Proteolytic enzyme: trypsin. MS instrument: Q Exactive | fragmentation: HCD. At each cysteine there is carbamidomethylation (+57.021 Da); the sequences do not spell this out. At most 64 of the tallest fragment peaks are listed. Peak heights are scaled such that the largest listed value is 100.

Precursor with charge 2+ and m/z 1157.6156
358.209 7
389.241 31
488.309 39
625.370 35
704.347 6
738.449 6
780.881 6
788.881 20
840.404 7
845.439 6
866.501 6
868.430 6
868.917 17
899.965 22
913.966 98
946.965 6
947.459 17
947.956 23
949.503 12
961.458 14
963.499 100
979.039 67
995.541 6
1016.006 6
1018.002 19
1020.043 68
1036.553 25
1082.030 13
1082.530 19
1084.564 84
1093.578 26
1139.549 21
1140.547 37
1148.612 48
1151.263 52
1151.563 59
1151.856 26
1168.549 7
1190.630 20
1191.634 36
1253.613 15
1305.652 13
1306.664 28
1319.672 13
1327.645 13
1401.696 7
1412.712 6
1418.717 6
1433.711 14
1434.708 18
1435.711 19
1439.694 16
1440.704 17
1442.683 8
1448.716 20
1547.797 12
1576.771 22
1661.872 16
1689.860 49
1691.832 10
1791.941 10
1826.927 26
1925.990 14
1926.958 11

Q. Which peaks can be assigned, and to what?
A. 389.24 [y3] | 488.31 [y4] | 625.37 [y5] | 738.45 [y6] | 866.50 [y7] | 995.54 [y8] | 979.04 [y16^2+] | 1036.55 [y17^2+] | 1319.67 [b11] | 1448.72 [b12] | 1576.77 [b13] | 788.88 [b13^2+] | 1689.86 [b14] | 845.44 [b14^2+] | 1826.93 [b15] | 913.97 [b15^2+] | 1925.99 [b16] | 963.50 [b16^2+] | 1020.04 [b17^2+] | 1084.56 [b18^2+] | 1661.87 [a14] | 1148.61 [prec-H2O^2+]

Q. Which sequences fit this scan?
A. IEDNGNFRLFLEQIHVLEK (confidence 99%)